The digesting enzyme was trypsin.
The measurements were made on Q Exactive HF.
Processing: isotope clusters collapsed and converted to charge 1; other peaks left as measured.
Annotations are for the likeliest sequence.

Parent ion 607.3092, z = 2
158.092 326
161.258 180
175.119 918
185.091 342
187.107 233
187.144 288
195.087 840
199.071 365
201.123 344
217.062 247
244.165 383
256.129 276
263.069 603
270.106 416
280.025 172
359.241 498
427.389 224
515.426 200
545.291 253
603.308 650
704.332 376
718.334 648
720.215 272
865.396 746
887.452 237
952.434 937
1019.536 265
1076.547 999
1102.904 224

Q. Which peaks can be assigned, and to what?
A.
175.119 y1 +R
359.241 y3 +IA
1019.536 y9
1076.547 y10 +G
195.087 b2 +HG
718.334 b7
158.092 y1-NH3

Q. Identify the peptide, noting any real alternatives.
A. HGSHGLEHIAR
Conf.: strong